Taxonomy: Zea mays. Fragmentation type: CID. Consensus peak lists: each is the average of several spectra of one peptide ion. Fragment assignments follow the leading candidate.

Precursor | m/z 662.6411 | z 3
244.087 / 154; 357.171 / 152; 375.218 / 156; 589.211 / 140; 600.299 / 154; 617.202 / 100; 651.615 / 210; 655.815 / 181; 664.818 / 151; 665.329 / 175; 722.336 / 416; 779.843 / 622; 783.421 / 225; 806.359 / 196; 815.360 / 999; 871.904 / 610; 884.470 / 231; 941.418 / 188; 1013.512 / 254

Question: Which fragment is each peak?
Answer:
m/z 375.218: y3 +LDK
m/z 783.421: y7
m/z 884.470: y8 +T
m/z 1013.512: y9 +E
m/z 600.299: y10^2+ +W
m/z 664.818: y11^2+ +E
m/z 722.336: y12^2+ +D
m/z 779.843: y13^2+ +D
m/z 815.360: y14^2+ +A
m/z 871.904: y15^2+ +L
m/z 244.087: b2 +NE
m/z 357.171: b3 +L
m/z 655.815: y11-H2O^2+
m/z 665.329: y11^2+ M+1

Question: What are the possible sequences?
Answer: NELADDEWETHATVLDK
Estimated probability: 99%
Alternatives: none

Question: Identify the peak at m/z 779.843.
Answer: m/z 779.843 is y13^2+: the last 13 residues (DDEWETHATVLDK), charge 2+.

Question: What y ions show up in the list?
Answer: y3, y7, y8, y9, y10, y11, y12, y13, y14 and y15.

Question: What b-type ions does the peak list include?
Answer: b2 and b3.

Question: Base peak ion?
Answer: Ion y14^2+ is the peak at m/z 815.360: the last 14 residues (ADDEWETHATVLDK), charge 2+.